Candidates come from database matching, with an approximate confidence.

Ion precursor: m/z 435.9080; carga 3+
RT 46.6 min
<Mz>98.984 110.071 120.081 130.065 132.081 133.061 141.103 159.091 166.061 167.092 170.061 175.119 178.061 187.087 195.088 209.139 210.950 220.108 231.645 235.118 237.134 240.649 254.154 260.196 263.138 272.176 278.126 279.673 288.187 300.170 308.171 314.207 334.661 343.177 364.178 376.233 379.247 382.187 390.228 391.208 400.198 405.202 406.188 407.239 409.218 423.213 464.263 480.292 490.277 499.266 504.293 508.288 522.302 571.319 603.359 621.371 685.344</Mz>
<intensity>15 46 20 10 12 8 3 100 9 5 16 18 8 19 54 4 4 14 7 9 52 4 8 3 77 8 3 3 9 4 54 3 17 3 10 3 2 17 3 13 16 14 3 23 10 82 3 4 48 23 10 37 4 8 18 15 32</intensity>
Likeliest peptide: GHLVTLWVHPF
P(correct): 99%
PTMs: none
Bond coverage: 8 of 10
Source protein: Family 31 glucosidase KIAA1161 (NEZAVI_LOCUS15008, A0A9P0HS96)
Position in protein: 322-332
Cleavage: one end was not made by the enzyme
Stretches of unproven order: G1-H2, P10-F11
Annotated peaks: {"immonium W": 159.091, "int WVH": 423.213, "y2": 263.138, "b2": 195.088, "b3": 308.171, "int VH": 237.134, "b5-H2O": 490.277, "immonium H": 110.071, "b5": 508.288, "y5": 685.344, "b4": 407.239, "y4": 499.266, "immonium F": 120.081, "b6-H2O": 603.359, "y3-H2O": 382.187, "y3": 400.198, "b6": 621.371, "int HP": 235.118, "int LW-CO": 272.176, "a2": 167.092, "int VH-CO": 209.139, "a5": 480.292, "int LW": 300.170, "int LVT": 314.207, "y5++": 343.177, "a4": 379.247}

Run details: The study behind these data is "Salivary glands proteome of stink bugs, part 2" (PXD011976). The sample was sourced from Nezara viridula. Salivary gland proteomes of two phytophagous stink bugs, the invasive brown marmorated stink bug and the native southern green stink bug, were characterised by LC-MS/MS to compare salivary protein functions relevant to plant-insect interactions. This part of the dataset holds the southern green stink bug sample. Conditions of this sample: material: salivary glands; sex and stage: mature female; extract: soluble protein extract, trypsin digest. The peptides result from digestion with trypsin. Acquisition instrument: Q Exactive Plus.